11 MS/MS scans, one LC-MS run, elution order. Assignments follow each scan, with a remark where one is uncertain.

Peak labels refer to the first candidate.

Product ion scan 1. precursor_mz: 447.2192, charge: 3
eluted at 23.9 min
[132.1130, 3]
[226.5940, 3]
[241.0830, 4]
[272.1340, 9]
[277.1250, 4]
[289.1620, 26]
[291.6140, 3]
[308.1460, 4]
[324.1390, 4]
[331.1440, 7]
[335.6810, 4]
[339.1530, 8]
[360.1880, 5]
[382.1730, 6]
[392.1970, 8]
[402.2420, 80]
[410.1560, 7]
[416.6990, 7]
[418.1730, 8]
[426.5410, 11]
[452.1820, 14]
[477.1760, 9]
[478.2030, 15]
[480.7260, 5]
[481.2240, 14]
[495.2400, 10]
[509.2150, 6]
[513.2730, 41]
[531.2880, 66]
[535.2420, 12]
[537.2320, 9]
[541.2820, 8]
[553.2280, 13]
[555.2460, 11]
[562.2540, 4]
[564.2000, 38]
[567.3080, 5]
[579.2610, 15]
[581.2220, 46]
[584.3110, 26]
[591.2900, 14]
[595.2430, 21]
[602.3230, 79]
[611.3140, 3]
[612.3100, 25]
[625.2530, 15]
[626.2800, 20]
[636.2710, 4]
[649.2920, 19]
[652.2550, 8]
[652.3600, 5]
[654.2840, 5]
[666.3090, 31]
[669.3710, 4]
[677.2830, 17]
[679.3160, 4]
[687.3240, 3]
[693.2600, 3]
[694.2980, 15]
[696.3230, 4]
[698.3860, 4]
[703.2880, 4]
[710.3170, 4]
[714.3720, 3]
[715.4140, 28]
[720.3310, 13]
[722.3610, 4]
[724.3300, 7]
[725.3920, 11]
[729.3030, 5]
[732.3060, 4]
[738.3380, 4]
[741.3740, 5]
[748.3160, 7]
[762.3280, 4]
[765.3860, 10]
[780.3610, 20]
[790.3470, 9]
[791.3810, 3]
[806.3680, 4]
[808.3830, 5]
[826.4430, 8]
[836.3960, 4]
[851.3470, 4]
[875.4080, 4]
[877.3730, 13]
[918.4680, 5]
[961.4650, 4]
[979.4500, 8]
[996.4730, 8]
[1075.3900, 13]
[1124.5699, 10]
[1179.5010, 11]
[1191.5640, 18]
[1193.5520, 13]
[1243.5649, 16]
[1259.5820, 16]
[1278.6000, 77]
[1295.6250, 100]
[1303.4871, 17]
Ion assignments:
y2 +NR: 289.16
y3 +I: 402.24
y4 +E: 531.29
y5 +A: 602.32
y6 +I: 715.41
y8 +QE[Cation:Al]: 996.47
y9 +K: 1124.57
b5: 625.25
b6 +I: 738.34
y2-NH3: 272.13
y4-H2O: 513.27
y5-H2O: 584.31
y6-NH3: 698.39
y8-NH3: 979.45
b6-H2O: 720.33
Call: NTKQEIAEINR plus an aluminium ion in place of three protons (+23.958 Da), site not determined - probable
Neutral mass: 1338.636 Da

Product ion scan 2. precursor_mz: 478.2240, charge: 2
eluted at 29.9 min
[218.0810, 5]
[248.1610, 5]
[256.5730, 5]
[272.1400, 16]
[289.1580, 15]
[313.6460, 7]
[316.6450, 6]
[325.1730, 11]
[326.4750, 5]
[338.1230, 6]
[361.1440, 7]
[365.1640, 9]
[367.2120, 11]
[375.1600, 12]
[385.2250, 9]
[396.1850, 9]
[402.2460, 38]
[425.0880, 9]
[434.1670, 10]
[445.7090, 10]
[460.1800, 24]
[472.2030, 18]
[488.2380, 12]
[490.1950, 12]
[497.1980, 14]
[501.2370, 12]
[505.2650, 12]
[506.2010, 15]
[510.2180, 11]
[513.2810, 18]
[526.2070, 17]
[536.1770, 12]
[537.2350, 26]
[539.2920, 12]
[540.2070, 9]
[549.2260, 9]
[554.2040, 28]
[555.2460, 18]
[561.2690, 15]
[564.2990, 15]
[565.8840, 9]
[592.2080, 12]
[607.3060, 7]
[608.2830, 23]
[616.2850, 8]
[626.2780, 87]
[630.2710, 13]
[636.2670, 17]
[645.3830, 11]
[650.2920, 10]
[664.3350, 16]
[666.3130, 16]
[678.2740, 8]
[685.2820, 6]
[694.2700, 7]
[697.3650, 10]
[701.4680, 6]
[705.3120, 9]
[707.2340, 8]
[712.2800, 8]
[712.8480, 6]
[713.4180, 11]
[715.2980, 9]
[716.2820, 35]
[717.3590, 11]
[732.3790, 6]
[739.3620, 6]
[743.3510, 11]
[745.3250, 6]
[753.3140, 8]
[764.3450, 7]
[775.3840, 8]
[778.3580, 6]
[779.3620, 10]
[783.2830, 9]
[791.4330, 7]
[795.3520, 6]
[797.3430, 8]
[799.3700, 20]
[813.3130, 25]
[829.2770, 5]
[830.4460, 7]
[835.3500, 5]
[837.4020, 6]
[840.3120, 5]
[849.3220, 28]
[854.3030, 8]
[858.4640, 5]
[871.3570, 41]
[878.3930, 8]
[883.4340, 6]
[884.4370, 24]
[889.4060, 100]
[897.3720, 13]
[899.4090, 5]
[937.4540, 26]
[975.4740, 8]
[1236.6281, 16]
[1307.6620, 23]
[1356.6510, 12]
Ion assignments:
y2 +NR: 289.16
y3 +L: 402.25
y4 +E[Cation:Al]: 555.25
y5 +A: 626.28
y5++: 313.65
y6 +I: 739.36
b5: 554.20
y2-NH3: 272.14
y3-NH3: 385.23
y4-H2O: 537.24
y5-H2O: 608.28
a5: 526.21
Call: SEIAELNR + an aluminium ion in place of three protons (+23.958 Da) (site open) - probable
Species: Homo sapiens
Neutral mass: 954.433 Da

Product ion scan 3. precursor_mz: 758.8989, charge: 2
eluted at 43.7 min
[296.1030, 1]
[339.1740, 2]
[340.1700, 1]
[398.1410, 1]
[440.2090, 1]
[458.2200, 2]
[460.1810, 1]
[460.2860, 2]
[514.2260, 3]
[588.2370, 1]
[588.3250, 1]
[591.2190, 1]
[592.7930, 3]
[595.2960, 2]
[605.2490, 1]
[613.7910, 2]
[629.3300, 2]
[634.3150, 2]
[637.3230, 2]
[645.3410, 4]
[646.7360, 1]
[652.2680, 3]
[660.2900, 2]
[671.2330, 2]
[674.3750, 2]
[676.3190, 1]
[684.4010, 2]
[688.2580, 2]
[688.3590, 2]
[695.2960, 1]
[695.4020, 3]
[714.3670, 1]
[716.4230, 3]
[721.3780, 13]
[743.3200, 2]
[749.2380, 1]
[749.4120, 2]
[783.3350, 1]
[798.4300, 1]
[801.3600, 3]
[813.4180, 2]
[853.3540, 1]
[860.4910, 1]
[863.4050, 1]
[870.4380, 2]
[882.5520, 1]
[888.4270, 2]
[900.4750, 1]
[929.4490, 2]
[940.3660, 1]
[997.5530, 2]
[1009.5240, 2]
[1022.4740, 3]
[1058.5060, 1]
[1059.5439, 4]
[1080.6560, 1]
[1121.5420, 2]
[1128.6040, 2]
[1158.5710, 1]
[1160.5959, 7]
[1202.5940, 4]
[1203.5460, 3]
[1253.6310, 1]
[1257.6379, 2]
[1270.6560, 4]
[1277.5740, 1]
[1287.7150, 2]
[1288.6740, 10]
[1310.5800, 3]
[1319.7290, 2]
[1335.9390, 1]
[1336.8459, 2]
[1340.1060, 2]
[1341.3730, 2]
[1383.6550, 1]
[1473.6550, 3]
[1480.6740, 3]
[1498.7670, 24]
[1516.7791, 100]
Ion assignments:
y5: 588.33
y6 +K: 716.42
y9 +N[Deamidated]DL: 1059.54
y10 +T: 1160.60
y11 +Q: 1288.67
b4: 458.22
b7 +N[Deamidated]DL: 801.36
b8 +K: 929.45
b9 +E: 1058.51
y11-H2O: 1270.66
b4-H2O: 440.21
b6-NH3: 671.23
b7-H2O: 783.34
prec: 1516.78
Call: EVQTN[Deamidated]DLKEVVNK - possible
Neutral mass: 1515.783 Da

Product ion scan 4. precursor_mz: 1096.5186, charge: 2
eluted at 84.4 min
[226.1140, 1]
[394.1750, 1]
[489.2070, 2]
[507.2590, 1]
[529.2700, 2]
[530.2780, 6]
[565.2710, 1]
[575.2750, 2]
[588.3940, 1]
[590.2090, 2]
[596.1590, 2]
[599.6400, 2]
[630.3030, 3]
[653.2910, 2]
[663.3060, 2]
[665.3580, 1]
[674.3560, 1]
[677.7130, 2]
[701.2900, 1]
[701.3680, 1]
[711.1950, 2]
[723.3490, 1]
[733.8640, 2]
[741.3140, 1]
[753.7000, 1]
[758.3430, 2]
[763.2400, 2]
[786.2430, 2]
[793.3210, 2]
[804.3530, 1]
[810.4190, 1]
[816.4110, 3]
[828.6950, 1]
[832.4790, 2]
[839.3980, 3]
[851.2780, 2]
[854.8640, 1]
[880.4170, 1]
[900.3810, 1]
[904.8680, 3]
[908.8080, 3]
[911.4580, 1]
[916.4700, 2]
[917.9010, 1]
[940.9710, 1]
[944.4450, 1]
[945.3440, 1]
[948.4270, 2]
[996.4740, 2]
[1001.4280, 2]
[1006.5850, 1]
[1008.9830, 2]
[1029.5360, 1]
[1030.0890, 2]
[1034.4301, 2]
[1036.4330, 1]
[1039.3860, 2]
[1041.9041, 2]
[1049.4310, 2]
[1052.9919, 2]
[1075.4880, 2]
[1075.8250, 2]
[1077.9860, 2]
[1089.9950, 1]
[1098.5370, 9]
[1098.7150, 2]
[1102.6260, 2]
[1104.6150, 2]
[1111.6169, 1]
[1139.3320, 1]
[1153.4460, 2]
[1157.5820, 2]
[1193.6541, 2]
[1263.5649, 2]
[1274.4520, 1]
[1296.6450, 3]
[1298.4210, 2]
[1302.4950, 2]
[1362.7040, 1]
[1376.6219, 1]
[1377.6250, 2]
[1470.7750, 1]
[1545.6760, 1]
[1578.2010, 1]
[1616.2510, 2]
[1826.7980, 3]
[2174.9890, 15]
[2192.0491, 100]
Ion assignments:
y4: 529.27
y6 +AT: 701.37
y19++: 1052.99
b10: 1036.43
b12 +QV: 1263.56
b13 +L: 1376.62
y8-H2O: 911.46
b15-NH3: 1545.68
b13 M+1: 1377.63
Call: SDLGPSYGGW[Oxidation]QVLDATPQER - unlikely; or SDLGP[Oxidation]SYGGWQVLDATPQER - unlikely
Neutral mass: 2191.023 Da

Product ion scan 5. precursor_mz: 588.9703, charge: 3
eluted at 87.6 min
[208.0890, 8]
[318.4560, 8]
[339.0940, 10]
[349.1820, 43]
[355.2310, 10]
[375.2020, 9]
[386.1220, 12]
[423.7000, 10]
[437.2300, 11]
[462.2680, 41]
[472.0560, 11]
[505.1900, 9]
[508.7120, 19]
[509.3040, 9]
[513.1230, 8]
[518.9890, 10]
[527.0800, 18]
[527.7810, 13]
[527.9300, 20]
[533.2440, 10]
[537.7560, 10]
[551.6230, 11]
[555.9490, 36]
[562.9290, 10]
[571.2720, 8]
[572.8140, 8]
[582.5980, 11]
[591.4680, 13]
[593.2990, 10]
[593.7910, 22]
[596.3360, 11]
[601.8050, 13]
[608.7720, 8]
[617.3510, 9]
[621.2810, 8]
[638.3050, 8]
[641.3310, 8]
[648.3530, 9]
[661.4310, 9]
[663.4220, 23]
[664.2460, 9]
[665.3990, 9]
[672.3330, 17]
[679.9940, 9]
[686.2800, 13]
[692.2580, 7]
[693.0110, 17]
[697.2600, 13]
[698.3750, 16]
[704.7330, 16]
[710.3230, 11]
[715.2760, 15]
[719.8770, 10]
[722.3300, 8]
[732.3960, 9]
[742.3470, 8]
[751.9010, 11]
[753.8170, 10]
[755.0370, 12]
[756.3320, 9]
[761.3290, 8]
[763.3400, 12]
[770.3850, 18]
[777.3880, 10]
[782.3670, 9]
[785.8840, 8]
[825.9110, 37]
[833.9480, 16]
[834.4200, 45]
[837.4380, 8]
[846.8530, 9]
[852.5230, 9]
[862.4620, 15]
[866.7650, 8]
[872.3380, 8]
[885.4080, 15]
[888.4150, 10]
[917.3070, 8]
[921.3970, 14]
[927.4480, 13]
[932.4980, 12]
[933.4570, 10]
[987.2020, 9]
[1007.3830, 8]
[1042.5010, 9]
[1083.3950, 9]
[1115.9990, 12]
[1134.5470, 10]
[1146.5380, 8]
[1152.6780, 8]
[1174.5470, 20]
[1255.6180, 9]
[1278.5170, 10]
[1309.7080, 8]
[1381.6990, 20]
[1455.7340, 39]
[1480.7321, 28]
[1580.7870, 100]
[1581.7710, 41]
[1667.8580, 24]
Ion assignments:
y3 +SSR: 349.18
y4 +I: 462.27
y8: 862.46
y15: 1580.79
b4: 355.23
Call: AIVAIENPADVSVISSR, carrying an aluminium ion in place of three protons (+23.958 Da) at an undetermined site - possible
Neutral mass: 1763.889 Da

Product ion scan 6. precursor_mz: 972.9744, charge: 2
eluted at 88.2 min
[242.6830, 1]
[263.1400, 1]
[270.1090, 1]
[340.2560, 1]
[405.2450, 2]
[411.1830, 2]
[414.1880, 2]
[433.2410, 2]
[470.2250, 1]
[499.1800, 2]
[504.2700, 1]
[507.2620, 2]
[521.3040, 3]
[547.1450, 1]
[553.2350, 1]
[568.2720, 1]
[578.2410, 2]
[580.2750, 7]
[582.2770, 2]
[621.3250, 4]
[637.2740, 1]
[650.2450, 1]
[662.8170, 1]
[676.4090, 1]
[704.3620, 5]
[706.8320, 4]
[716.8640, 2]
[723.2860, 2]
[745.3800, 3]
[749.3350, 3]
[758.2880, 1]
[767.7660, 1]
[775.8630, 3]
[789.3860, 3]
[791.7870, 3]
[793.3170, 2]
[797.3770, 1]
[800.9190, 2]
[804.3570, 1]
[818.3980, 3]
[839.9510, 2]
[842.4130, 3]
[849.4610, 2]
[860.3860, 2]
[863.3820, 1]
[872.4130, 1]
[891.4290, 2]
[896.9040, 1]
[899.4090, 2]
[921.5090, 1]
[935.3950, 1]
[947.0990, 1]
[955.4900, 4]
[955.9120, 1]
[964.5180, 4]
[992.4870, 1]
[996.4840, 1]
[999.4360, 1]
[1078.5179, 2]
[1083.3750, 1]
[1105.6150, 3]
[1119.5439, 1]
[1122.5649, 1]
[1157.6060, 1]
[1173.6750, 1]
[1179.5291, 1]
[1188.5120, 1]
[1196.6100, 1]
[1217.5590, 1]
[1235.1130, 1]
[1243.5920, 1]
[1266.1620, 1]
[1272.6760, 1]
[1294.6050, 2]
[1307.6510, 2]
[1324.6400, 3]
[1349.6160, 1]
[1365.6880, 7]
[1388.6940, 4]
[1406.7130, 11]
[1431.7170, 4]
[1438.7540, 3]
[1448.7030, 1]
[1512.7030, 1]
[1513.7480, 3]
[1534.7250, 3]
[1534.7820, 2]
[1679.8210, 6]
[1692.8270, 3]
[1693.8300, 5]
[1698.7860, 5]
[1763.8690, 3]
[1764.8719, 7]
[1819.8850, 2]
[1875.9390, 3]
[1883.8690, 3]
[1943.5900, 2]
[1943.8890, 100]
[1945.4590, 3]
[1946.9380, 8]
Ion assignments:
y4: 411.18
y6 +PL: 621.33
y13: 1365.69
y14 +M[Oxidation]: 1512.70
y17++ +VAV: 891.43
b2 +YV: 263.14
b4 +AV: 433.24
b5 +M[Oxidation]: 580.28
b12: 1324.64
b12++: 662.82
b14 +PL: 1534.78
b15++ +T: 818.40
b16 +G: 1692.83
b17 +A: 1763.87
y14-CH4SO: 1448.70
y15-H2O++: 797.38
y17-NH3: 1764.87
a4: 405.25
b16 M+1: 1693.83
Call: YVAVM[Oxidation]PPHIGDQPLTGAY - possible
Neutral mass: 1943.934 Da

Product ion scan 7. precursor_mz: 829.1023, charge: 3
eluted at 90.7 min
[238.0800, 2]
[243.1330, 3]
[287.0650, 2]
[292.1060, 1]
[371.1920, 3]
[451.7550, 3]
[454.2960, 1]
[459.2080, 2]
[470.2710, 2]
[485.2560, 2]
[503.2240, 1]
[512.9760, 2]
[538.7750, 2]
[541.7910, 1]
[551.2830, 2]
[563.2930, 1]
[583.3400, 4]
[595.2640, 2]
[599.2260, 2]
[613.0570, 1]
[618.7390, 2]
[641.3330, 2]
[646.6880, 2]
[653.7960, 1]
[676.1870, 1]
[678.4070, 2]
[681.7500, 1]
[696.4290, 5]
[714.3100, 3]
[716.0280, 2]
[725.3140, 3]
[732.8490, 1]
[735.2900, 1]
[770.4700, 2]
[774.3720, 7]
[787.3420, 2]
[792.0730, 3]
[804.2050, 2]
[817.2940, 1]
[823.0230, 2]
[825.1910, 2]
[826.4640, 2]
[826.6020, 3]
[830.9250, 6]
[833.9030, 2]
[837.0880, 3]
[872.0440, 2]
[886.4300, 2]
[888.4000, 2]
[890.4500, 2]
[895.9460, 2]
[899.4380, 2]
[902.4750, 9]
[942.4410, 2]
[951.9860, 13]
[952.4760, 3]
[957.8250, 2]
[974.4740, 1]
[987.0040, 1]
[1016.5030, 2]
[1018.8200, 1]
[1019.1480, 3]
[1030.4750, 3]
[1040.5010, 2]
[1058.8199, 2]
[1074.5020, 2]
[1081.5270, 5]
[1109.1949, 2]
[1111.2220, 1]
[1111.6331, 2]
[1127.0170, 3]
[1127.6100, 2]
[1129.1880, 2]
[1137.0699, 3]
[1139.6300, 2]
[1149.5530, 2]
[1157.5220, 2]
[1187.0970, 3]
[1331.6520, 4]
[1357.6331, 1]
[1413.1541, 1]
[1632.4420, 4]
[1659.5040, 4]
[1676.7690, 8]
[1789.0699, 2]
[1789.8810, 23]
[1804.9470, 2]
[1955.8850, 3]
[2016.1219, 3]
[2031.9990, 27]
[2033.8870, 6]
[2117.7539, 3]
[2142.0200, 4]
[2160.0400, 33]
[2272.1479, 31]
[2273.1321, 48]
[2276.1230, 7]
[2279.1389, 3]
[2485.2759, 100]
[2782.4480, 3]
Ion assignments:
y5: 563.29
y8 +PNK: 902.48
y12: 1331.65
y14++ +SE: 774.37
y15 +E: 1676.77
y16 +L: 1789.88
y17++ +I: 951.99
y18 +E: 2032.00
y18++: 1016.50
y19 +Q: 2160.04
y20 +L: 2273.13
y20++: 1137.07
b4: 454.30
b5 +E: 583.34
b6 +I: 696.43
y16-H2O++: 886.43
y19-H2O: 2142.02
b6-H2O: 678.41
prec: 2485.28
LQE internal: 371.19
LESE internal: 459.21
EILE internal: 485.26
Call: LVLQEILESEEKGDPNKPSGFR - probable
PTMs: none
Chemical formula: C109H177N29O37
Species: Homo sapiens
Neutral mass: 2484.285 Da

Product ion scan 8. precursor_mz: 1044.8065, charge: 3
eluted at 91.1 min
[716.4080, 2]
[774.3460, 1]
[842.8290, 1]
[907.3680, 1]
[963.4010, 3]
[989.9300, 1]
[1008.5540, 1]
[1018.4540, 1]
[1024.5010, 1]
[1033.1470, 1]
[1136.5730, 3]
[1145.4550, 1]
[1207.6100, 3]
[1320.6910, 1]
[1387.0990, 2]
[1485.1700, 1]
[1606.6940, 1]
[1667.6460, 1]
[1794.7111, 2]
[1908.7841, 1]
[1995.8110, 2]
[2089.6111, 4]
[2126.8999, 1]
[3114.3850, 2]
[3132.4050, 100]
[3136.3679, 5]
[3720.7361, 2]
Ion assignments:
y6: 716.41
y9 +EYQ: 1136.57
y10 +A: 1207.61
y11 +L: 1320.69
b13++: 842.83
b15++ +QL: 963.40
b14-H2O: 1794.71
b15-NH3: 1908.78
prec: 3132.41
Call: EQEM[Oxidation]TEMRDVM[Dioxidation]QQQLAEYQELLDVK - unlikely; or EQEM[Oxidation]TEM[Dioxidation]RDVMQQQLAEYQELLDVK - unlikely; or EQEMTEM[Dioxidation]RDVM[Oxidation]QQQLAEYQELLDVK - unlikely
Neutral mass: 3131.398 Da

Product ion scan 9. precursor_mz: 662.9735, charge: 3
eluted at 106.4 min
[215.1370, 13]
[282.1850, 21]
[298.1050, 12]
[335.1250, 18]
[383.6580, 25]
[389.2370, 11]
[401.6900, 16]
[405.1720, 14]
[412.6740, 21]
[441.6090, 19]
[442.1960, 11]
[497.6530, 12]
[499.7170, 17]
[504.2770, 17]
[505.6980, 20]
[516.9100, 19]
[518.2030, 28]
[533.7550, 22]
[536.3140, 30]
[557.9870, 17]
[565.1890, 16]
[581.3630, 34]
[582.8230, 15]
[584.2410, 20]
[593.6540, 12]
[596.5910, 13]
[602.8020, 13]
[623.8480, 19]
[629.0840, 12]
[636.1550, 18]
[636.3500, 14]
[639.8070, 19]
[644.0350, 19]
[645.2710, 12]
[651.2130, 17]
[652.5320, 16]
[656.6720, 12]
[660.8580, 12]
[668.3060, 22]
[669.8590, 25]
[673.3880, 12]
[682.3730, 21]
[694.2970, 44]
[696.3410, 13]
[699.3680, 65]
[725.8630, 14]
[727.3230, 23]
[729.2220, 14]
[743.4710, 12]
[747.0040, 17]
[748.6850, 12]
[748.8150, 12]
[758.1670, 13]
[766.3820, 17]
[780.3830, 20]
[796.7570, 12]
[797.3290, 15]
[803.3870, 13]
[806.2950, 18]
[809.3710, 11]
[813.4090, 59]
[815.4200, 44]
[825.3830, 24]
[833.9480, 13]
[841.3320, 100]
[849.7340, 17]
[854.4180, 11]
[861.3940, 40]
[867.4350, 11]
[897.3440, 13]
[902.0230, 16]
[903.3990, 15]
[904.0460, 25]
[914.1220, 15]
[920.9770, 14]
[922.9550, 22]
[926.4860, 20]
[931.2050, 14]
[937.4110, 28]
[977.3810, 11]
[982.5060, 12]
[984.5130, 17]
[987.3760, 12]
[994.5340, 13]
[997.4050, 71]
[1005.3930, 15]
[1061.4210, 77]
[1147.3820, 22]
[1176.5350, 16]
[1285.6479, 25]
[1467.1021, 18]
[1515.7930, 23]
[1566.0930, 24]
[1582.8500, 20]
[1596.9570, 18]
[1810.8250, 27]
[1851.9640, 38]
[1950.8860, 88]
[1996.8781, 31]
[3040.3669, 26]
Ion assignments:
y3 +EIK: 389.24
y5 +YF: 699.37
y6 +N: 813.41
y7 +I: 926.49
y15++: 937.41
b6: 694.30
b7 +M[Oxidation]: 841.33
b9 +YG: 1061.42
b8-NH3: 987.38
Call: IAQDLEM[Oxidation]YGINYFEIK, carrying an aluminium ion in place of three protons (+23.958 Da) at an undetermined site - probable
Species: Homo sapiens
Neutral mass: 1985.899 Da

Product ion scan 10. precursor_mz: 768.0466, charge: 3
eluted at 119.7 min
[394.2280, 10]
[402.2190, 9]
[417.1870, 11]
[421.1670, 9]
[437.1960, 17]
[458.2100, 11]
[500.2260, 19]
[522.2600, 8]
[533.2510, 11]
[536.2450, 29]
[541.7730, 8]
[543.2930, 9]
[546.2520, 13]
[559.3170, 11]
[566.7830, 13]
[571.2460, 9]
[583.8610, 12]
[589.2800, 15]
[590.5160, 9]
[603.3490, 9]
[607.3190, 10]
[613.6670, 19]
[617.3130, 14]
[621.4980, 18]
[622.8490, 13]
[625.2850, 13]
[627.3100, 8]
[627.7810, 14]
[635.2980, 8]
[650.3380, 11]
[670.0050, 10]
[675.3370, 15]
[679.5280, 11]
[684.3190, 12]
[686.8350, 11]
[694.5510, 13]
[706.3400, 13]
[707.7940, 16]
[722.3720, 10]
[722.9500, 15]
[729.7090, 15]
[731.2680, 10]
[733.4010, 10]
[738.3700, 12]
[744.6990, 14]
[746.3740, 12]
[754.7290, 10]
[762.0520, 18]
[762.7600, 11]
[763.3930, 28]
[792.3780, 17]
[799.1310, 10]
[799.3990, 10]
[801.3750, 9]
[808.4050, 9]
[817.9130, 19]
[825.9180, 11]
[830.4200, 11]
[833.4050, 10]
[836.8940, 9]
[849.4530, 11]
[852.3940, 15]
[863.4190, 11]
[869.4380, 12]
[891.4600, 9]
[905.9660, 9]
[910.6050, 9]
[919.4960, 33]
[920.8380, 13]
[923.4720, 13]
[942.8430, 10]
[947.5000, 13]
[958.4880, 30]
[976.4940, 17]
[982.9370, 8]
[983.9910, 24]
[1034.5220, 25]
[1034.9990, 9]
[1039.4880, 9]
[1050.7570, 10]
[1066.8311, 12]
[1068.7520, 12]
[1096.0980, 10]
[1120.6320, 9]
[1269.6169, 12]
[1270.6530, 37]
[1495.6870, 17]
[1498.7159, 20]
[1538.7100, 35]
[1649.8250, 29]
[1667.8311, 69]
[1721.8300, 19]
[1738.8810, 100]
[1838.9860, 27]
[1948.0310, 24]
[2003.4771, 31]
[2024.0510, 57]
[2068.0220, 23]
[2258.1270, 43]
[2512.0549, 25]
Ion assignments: none made
Call: no reliable match
Neutral mass: 2301.118 Da

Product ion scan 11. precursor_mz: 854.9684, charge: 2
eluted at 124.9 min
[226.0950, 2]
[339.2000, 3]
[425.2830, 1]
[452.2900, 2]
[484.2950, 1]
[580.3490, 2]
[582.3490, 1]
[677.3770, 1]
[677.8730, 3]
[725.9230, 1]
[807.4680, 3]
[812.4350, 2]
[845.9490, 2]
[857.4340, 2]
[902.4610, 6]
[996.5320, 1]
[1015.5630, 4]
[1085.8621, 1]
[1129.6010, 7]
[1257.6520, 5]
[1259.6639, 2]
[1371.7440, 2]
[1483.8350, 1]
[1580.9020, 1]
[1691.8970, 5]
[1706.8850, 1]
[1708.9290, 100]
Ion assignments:
y8: 902.46
y9 +I: 1015.56
y10 +N: 1129.60
y11 +Q: 1257.65
y13 +LL: 1483.84
b3 +PQL: 339.20
b4 +L: 452.29
b5 +Q: 580.35
b7 +NI: 807.47
prec: 1708.93
Call: PQLLQNIN[Ammonia-loss]GIIEAFR - unlikely
Neutral mass: 1707.922 Da

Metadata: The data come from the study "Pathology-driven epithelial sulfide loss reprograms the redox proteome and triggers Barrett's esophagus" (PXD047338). The sample was taken from Homo sapiens. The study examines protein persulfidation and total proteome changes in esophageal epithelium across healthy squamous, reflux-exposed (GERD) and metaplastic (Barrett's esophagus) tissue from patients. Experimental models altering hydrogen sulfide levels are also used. Sample conditions: material: esophageal biopsy. Peptides were generated by digestion with trypsin. Spectra from timsTOF Pro 2.